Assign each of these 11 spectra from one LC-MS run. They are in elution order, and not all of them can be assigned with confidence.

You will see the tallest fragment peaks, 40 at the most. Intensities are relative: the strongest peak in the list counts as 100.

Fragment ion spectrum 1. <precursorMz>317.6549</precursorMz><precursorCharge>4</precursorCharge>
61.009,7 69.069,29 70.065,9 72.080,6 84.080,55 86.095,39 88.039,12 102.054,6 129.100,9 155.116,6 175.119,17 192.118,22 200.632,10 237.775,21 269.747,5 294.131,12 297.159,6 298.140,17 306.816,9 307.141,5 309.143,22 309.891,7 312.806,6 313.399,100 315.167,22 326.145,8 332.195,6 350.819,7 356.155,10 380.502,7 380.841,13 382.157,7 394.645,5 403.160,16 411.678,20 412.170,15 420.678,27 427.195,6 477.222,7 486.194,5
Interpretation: unidentified

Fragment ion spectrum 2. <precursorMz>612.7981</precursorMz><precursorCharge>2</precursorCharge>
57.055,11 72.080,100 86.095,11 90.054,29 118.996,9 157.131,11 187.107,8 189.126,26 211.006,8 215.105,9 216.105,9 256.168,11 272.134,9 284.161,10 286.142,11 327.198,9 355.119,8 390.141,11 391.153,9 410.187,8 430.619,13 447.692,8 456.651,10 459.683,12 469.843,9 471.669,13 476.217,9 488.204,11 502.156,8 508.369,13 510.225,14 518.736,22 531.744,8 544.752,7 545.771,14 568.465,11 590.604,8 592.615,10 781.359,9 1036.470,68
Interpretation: AAIAAHEEGADVA
Assignment confidence: 40%
Fragment annotation: y1 at 90.054 | y2 at 189.126 | b3 at 256.168 | b4 at 327.198 | b11 at 1036.470 | b11^2+ at 518.736 | y3-18 at 286.142 | y10-18^2+ at 476.217 | imm. V at 72.080 | imm. L/I at 86.095

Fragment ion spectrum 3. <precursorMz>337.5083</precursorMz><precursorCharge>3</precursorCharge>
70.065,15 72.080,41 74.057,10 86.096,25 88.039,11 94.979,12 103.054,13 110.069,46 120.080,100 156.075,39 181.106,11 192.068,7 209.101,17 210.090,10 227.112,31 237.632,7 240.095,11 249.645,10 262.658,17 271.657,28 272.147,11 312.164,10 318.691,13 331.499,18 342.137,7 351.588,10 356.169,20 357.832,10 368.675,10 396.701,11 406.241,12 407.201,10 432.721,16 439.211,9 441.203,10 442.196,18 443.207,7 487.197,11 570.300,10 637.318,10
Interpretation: FAHTIVDAH
Assignment confidence: 99%
PTMs: none
Molecular formula: C46H67N13O13
Precursor error: +4.9 ppm
Fragment annotation: y1 at 156.075 | y2 at 227.112 | y3 at 342.137 | y4 at 441.203 | y7^2+ at 396.701 | b3 at 356.169 | b5 at 570.300 | y2-18 at 209.101 | y6-18 at 637.318 | b4-18 at 439.211 | precursor-18^3+ at 331.499 | imm. V at 72.080 | imm. L/I at 86.096 | imm. D at 88.039 | imm. H at 110.069 | imm. F at 120.080

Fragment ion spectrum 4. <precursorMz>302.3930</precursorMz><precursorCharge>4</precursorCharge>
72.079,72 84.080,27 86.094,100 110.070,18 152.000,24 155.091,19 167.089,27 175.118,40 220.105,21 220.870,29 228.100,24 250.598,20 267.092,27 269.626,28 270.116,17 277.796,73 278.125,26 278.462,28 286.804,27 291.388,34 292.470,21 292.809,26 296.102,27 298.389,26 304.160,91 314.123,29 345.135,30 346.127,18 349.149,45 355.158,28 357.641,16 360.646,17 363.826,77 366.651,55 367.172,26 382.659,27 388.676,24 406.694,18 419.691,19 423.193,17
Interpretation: VHDALDTIER + a calcium ion in place of two protons (+37.947 Da) (site open)
Assignment confidence: 25%
Fragment annotation: y1 at 175.118 | y2 at 304.160 | b4 at 423.193 | b6^2+ at 345.135 | y7-17^2+ at 419.691 | imm. V at 72.079 | imm. L/I at 86.094 | imm. H at 110.070

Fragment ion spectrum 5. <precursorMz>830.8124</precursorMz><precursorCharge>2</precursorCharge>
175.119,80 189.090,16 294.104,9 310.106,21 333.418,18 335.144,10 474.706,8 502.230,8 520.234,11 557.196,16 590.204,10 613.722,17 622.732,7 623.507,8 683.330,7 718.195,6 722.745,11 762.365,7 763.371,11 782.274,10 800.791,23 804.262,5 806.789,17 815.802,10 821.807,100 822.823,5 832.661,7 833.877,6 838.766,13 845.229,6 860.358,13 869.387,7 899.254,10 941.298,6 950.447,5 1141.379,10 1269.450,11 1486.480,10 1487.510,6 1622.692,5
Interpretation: unidentified

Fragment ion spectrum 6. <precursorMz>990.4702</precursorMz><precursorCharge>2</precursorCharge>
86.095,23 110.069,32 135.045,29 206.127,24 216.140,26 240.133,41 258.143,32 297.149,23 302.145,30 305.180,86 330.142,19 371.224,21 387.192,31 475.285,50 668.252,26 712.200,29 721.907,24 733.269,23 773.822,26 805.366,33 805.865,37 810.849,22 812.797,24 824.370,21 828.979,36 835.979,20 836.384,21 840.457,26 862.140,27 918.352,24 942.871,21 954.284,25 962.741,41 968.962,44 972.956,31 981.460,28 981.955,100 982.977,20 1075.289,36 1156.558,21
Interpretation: unknown

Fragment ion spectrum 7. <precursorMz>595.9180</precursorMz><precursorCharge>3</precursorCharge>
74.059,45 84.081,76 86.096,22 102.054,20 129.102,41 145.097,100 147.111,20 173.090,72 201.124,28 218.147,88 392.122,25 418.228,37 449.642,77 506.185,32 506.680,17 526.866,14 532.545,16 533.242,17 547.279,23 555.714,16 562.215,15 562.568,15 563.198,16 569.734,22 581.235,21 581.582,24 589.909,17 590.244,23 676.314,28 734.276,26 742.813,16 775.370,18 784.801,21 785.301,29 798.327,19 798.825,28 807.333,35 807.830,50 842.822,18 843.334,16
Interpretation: TAEQEADDIVEEAEAK with a calcium ion in place of two protons (+37.947 Da) (unlocalised)
Assignment confidence: 90%
Fragment annotation: y1 at 147.111 | y1^2+ at 74.059 | y2 at 218.147 | y4 at 418.228 | y5 at 547.279 | y6 at 676.314 | y7 at 775.370 | y13^2+ at 742.813 | y14^2+ at 807.333 | b2 at 173.090 | y1-18 at 129.102 | y2-17 at 201.124 | y10-18^2+ at 569.734 | y13-17^2+ at 734.276 | y14-18^2+ at 798.327 | y14-17^2+ at 798.825 | a2 at 145.097 | precursor-18^3+ at 589.909 | precursor-17^3+ at 590.244 | imm. K-17 at 84.081 | imm. L/I at 86.096 | imm. E at 102.054 | y14^2+ isotope at 807.830

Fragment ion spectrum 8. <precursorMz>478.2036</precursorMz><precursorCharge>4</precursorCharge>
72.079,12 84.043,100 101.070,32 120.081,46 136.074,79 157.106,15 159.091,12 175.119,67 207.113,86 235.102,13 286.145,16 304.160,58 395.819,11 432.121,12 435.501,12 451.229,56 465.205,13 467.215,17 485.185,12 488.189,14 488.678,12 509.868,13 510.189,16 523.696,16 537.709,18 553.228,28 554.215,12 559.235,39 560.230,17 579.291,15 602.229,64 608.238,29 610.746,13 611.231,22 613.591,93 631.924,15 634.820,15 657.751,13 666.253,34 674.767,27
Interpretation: AYEVWMNAAEQQFER with a potassium ion in place of a proton (+37.956 Da) (unlocalised)
Assignment confidence: 40%
Fragment annotation: y1 at 175.119 | y2 at 304.160 | y3 at 451.229 | y4 at 579.291 | a2 at 207.113 | imm. V at 72.079 | imm. E-18 at 84.043 | imm. Q at 101.070 | imm. F at 120.081 | imm. Y at 136.074 | imm. W at 159.091

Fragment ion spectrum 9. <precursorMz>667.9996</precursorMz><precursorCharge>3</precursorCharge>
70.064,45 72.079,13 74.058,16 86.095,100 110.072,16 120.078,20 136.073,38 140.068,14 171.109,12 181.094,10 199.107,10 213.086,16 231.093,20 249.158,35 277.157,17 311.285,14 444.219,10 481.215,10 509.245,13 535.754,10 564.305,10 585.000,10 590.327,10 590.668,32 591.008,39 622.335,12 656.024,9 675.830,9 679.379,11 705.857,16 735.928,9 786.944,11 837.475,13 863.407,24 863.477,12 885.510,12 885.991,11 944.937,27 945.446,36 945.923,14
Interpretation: none found

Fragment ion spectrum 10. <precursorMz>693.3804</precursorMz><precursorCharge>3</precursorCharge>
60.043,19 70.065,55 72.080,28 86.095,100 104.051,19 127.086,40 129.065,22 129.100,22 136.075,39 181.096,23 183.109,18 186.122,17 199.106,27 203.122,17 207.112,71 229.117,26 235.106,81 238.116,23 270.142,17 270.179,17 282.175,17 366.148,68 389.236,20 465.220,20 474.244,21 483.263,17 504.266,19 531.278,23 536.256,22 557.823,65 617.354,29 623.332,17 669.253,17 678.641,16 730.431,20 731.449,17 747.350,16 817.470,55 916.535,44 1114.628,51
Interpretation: YAMVAGK[Carbamyl]LSPTVSIIDIEK
Assignment confidence: 90%
PTMs: carbamylation on K7
Molecular formula: C93H156N22O29S
Precursor error: +3.1 ppm
Fragment annotation: y3 at 389.236 | y4 at 504.266 | y5 at 617.354 | y6 at 730.431 | y7 at 817.470 | y8 at 916.535 | y10 at 1114.628 | y10^2+ at 557.823 | b2 at 235.106 | b3 at 366.148 | b4 at 465.220 | b5 at 536.256 | b10^2+ at 531.278 | b7-17 at 747.350 | b9-17^2+ at 474.244 | a2 at 207.112 | int. AG at 129.065 | int. PT-18 at 181.096 | int. PT at 199.106 | int. ID at 229.117 | imm. S at 60.043 | imm. P at 70.065 | imm. V at 72.080 | imm. L/I at 86.095 | imm. M at 104.051 | imm. Y at 136.075

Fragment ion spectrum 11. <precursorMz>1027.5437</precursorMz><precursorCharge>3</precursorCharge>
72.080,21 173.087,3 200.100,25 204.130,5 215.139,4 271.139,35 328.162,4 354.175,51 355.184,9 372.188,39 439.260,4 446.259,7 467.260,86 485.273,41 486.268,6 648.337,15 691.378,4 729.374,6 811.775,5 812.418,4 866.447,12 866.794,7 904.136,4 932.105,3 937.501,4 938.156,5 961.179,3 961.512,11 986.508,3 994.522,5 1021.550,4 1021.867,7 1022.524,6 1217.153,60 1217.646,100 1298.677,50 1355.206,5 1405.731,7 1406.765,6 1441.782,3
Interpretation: [Carbamyl]-GVATLYPETIHIVTLADTGVEKPADLEGK
Assignment confidence: 40%
Fragment annotation: y2 at 204.130 | y4 at 446.259 | y7 at 729.374 | y9 at 986.508 | y23^2+ at 1217.153 | y24^2+ at 1298.677 | y25^2+ at 1355.206 | y26^2+ at 1405.731 | y26^3+ at 937.501 | y27^3+ at 961.179 | b2 at 200.100 | b3 at 271.139 | b4 at 372.188 | b5 at 485.273 | b6 at 648.337 | b4-18 at 354.175 | b5-18 at 467.260 | precursor-18^3+ at 1021.550 | precursor-17^3+ at 1021.867 | int. TL at 215.139 | int. PETIHI at 691.378 | imm. V at 72.080 | y23^2+ isotope at 1217.646

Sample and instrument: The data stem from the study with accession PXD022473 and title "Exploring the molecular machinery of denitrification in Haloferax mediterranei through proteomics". The sample derives from Haloferax mediterranei ATCC 33500. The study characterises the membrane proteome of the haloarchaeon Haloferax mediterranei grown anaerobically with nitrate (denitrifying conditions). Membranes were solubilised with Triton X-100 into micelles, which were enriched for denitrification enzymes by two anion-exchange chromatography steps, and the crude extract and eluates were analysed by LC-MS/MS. Membrane pellet solubilised with Triton X-100, enriched by DEAE-Sepharose then Q-Sepharose; TCA precipitation, reduction, alkylation, trypsin in-solution digestion, C18 desalting; Agilent 1290 LC with AdvanceBio peptide mapping column, 6550 QTOF, positive ESI, Auto MS/MS top 20. Sample details: strain: R-4 (ATCC 33500); material: membrane fraction (detergent micelles); genotype: wild type; treatment: anaerobic with 50 mM nitrate (denitrifying); time: 6 days anaerobic incubation; medium: 20% salt water with 0.5% yeast extract; extract: Triton X-100 solubilised membrane proteins; method: reversed-phase peptide LC, positive ESI QTOF, Auto MS/MS. Proteolytic enzyme: trypsin. Fragmented by CID.